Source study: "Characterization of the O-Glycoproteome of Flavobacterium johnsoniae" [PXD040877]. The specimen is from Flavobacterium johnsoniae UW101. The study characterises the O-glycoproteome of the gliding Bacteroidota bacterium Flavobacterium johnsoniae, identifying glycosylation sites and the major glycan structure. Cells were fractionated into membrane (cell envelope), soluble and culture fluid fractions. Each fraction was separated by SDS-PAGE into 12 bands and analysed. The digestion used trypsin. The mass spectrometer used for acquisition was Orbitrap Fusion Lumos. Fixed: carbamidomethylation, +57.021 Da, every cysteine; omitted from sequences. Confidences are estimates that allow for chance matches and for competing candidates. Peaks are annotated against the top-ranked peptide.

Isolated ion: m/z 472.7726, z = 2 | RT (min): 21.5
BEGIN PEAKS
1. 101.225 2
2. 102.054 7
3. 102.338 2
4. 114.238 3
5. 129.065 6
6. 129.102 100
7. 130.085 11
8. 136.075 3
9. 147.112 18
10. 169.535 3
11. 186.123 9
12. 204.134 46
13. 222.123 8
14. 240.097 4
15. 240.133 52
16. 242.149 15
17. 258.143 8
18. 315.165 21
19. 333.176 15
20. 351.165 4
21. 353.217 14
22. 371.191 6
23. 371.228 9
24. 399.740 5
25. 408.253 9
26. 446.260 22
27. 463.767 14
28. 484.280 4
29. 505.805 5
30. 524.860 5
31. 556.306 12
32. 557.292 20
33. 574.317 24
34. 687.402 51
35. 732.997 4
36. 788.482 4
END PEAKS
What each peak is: 102.054 = a1, 129.102 = y1-H2O, 130.085 = y1-NH3, 147.112 = y1, 186.123 = y2-H2O, 204.134 = y2, 240.133 = b2-H2O, 242.149 = int. IQ, 258.143 = b2, 315.165 = y3-H2O, 333.176 = y3, 353.217 = b3-H2O, 371.191 = int. QIE, 371.228 = b3, 399.740 = y7-NH3^2, 408.253 = y7^2, 446.260 = y4, 463.767 = p-H2O^2, 556.306 = y5-H2O, 557.292 = y5-NH3, 574.317 = y5, 687.402 = y6
Suggested sequence: EKIQIEGK, 0.99
Precursor mass error: -3.4 ppm
Share of listed intensity explained: 89%
Bond coverage: 7 of 7
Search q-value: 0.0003
Species: Flavobacterium johnsoniae